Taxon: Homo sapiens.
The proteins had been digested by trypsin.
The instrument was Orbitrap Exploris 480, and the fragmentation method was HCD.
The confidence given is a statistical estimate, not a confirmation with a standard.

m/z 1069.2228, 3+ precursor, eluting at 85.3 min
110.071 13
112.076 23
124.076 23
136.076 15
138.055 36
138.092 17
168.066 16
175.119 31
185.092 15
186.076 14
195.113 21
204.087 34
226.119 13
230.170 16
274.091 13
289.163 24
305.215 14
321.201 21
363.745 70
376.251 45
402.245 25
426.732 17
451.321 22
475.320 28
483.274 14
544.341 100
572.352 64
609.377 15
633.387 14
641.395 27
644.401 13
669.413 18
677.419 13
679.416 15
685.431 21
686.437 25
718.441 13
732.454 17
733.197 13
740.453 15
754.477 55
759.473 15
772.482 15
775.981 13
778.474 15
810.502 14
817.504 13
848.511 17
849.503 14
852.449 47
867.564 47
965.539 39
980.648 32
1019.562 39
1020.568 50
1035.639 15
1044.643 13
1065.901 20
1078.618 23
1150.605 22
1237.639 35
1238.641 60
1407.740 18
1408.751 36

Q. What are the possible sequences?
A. (tmtpro)-AVS(ph)PLLLTTTNSSEGLSMGNYIGLINR 0.99

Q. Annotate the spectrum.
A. 544.341 b3-H3PO4, 572.352 y5, 754.477 b5-H3PO4, 1020.568 y9 iso1, 867.564 b6-H3PO4, 852.449 b5, 376.251 b1, 965.539 b6, 1019.562 y9, 1237.639 y11, 980.648 b7-H3PO4, 175.119 y1, 475.320 b2, 641.395 b4-H3PO4, 402.245 y3, 289.163 y2, 1078.618 b7, 1150.605 y10, 685.431 y6, 1407.740 y13, 136.076 immonium Y, 305.215 cleaved tag

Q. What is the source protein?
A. Interferon-induced, double-stranded RNA-activated protein kinase (EIF2AK2, P19525), residues 81 to 107.

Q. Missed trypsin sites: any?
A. No site was missed.